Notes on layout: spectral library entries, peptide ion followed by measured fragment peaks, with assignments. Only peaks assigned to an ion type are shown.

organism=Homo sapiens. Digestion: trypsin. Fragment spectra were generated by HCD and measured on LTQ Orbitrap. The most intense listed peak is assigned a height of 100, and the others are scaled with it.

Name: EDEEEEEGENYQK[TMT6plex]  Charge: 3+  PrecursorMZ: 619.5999
102.055|20 (a1),136.076|53 (imm(Y)),159.076|4 (internal-EG-CO),187.071|15 (internal-EG),217.082|5 (a2),
227.066|12 (b2-H2O),230.170|19 (cleaved tag),241.082|33 (internal-EE-H2O),244.157|7 (y2-NH3++),245.077|10 (b2),
259.092|28 (internal-EE),356.109|17 (b3-H2O),370.124|11 (internal-EEE-H2O),374.119|7 (b3),376.275|100 (y1),
388.135|10 (internal-EEE),485.151|8 (b4-H2O),486.327|6 (y2-H2O),487.307|30 (y2-NH3),503.161|5 (b4),
504.334|77 (y2),614.194|5 (b5-H2O),632.204|5 (b5),667.397|23 (y3),764.415|6 (y4-NH3),
781.439|10 (y4)
Reliability: 99%